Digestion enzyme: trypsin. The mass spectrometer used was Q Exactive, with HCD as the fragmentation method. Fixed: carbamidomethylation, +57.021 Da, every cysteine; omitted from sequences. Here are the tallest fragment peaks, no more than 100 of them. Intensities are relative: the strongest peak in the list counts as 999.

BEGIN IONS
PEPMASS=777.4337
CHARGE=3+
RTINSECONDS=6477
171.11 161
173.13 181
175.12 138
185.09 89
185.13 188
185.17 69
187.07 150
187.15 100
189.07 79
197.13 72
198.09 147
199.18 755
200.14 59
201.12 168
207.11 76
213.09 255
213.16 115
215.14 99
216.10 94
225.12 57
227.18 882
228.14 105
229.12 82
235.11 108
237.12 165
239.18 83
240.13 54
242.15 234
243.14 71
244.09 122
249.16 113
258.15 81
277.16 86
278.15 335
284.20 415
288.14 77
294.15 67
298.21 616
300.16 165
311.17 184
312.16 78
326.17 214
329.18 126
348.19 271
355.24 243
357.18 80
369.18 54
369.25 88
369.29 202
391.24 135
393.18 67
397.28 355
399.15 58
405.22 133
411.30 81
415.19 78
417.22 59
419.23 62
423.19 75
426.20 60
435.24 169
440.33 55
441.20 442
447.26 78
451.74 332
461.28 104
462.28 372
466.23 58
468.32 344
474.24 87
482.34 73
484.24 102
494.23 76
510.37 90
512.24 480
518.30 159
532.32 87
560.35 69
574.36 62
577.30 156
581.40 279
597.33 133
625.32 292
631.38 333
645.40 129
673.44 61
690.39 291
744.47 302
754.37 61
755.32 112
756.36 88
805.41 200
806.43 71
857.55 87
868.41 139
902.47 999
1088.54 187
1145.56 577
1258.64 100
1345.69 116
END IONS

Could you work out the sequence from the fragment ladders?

For precursor m/z 777.4337 and charge 3+: neutral mass 2329.279 Da.

y ions in order from the C-terminus, measured from water plus a proton (19.018):
y2 278.15: +259.13 = a mass that would fit K + M
y3 391.24: +113.09 = L/I
y4 462.28: +71.04 = A
y5 577.30: +115.02 = D
y6 690.39: +113.09 = L/I
y7 805.41: +115.02 = D
y8 902.47: +97.06 = P
y ion 1088.54: +186.07 = a mass that would fit W, or A + D, or E + G
y ion 1145.56: +57.02 = G
y ion 1258.64: +113.08 = L/I
y ion 1345.69: +87.05 = S
Final y -> MH+: 984.60 = an open gap

b ladder, read from the N-terminal end, beginning with a proton (1.007):
b2 227.18: +226.17 = maybe L/I + L/I
b3 298.21: +71.03 = A
b4 397.28: +99.07 = V
b5 510.37: +113.09 = L/I
b6 581.40: +71.03 = A
b7 744.47: +163.07 = Y
b8 857.55: +113.08 = L/I

Between the cleavages of b 857.55 and y 1345.69, by the precursor mass: 128.05 = Q

Putting the steps together: {226.17}AVLAYLQSLG{186.07}PDLDAL{259.13}. This is not a full sequence. L stands for leucine or isoleucine, which have the same mass.

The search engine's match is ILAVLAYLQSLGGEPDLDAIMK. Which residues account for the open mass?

Gap 226.17 -> IL (226.168)
Gap 186.07 -> GE (186.064)
Gap 259.13 -> MK (259.135)
Its calculated mass is 2329.260 Da, and the precursor gives 2329.279.

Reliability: confident, 99%
Fragment matches: 278.15 (y2 +MK), 391.24 (y3 +I), 462.28 (y4 +A), 577.30 (y5 +D), 690.39 (y6 +L), 805.41 (y7 +D), 902.47 (y8 +P), 451.74 (y8 2+), 1088.54 (y10 +GE), 1145.56 (y11 +G), 1258.64 (y12 +L), 1345.69 (y13 +S), 227.18 (b2 +IL), 298.21 (b3 +A), 397.28 (b4 +V), 510.37 (b5 +L), 581.40 (b6 +A), 744.47 (b7 +Y), 857.55 (b8 +L), 199.18 (a2), 369.29 (a4), 171.11 (internal-AV), 173.13 (internal-SL-CO), 185.09 (internal-PD-CO), 185.13 (internal-LA), 185.17 (internal-VL-CO), 187.07 (internal-GE), 198.09 (internal-QS-H2O), 201.12 (internal-SL), 207.11 (internal-AY-CO), 213.09 (internal-PD), 213.16 (internal-VL), 216.10 (internal-QS), 228.14 (internal-LGG), 229.12 (internal-DL), 235.11 (internal-AY), 240.13 (internal-SLG-H2O), 242.15 (internal-LQ), 244.09 (internal-GGE), 249.16 (internal-YL-CO), 258.15 (internal-SLG), 277.16 (internal-YL), 284.20 (internal-LAV), 300.16 (internal-LDA), 311.17 (internal-LQS-H2O), 326.17 (internal-PDL), 329.18 (internal-LQS), 348.19 (internal-LAY), 355.24 (internal-AVLA), 357.18 (internal-LGGE), 399.15 (internal-GEPD), 405.22 (internal-YLQ), 415.19 (internal-DLDA), 441.20 (internal-PDLD), 447.26 (internal-VLAY), 461.28 (internal-LAYL), 512.24 (internal-PDLDA), 625.32 (internal-PDLDAI)